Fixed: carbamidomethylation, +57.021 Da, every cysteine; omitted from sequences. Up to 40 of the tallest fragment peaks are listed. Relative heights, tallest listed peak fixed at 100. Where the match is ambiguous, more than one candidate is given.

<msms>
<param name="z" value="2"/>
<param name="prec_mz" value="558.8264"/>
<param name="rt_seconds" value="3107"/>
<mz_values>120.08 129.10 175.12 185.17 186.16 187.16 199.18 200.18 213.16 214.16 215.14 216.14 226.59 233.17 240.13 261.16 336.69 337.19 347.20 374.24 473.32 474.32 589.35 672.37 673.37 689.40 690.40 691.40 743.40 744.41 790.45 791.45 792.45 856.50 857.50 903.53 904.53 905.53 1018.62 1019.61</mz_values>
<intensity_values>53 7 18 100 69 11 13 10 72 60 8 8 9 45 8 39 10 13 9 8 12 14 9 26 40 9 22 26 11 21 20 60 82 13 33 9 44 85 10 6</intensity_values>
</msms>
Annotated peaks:
* 120.08 = immonium F
* 175.12 = y1
* 233.17 = a2
* 261.16 = b2
* 336.69 = y6^2
* 347.20 = y3
* 374.24 = b3
* 672.37 = y6
* 743.40 = y7
* 856.50 = y8
Best hit: FLLAPIDATR
Confidence: almost certain
Competing matches: none
Mods: none
Chemical formula: C52H85N13O14
Error: +3.9 ppm
Backbone bonds with an ion: 5 of 9
Order not fixed by the main ion series: F1-L2, P5-D7, A8-T9

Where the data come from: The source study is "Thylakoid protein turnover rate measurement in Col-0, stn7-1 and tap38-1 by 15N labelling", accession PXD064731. Biological source: Arabidopsis thaliana. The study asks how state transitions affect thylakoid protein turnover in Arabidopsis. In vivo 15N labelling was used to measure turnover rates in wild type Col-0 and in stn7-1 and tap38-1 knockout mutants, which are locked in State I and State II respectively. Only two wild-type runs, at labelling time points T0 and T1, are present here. The proteins were cleaved with trypsin. For these measurements the instrument was Orbitrap Exploris 240 and fragmentation was done by HCD.